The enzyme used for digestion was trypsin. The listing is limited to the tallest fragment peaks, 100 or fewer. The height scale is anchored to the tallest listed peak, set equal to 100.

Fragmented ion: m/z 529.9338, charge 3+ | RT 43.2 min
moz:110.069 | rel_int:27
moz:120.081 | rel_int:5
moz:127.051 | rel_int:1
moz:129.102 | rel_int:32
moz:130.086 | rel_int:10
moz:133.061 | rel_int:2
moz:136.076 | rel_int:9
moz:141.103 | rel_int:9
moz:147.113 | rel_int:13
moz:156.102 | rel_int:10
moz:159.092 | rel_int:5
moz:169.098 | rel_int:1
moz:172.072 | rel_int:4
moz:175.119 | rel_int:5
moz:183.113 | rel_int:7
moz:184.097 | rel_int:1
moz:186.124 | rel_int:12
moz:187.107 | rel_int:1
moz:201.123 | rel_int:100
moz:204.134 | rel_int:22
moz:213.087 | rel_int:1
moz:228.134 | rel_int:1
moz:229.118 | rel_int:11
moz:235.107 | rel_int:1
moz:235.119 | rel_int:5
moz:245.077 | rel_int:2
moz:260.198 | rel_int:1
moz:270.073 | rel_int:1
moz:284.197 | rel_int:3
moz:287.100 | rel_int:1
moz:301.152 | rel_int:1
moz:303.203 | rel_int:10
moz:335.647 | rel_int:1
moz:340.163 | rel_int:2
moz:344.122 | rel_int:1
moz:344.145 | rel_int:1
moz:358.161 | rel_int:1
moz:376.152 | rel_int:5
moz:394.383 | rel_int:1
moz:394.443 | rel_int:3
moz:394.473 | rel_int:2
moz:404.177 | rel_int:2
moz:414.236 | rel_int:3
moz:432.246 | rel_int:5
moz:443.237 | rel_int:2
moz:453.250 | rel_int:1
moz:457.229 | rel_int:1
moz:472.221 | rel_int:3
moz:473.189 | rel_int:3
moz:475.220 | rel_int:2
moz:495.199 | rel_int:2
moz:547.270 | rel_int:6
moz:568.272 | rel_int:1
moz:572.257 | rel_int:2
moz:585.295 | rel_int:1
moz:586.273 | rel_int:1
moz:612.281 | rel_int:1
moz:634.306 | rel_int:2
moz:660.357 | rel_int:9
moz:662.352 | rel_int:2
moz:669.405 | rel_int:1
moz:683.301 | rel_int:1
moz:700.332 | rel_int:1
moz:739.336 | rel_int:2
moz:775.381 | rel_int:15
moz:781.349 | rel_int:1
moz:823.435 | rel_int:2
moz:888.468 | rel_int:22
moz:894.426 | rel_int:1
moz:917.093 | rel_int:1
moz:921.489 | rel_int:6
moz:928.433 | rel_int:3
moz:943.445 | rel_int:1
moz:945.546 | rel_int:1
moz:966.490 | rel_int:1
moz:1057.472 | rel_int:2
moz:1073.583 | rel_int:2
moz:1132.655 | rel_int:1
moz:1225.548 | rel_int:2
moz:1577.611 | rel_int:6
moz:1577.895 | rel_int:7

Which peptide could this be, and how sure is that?
DINGDGKLDLDEVGK (99%)

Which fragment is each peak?
y(1)	147.113
y(2)	204.134
y(3)	303.203
y(4)	432.246
y(5)	547.270
y(6)	660.357
y(7)	775.381
y(8)	888.468
y(10)	1073.583
b(2)	229.118
b(7)	700.332
b(9)	928.433
y(1)-H2O	129.102
y(1)-NH3	130.086
y(2)-H2O	186.124
y(2)-NH3	187.107
y(4)-H2O	414.236
b(7)-NH3	683.301
a(2)	201.123
NG internal	172.072
IN internal	228.134
DE internal	245.077
NGD internal	287.100
DGK internal	301.152
NGDG internal	344.122
DLD internal	344.145
LDE internal	358.161
LDLD internal	457.229
DLDE internal	473.189

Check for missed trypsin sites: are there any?
After K7; 1 in total.

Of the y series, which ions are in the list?
y1, y2, y3, y4, y5, y6, y7, y8 and y10.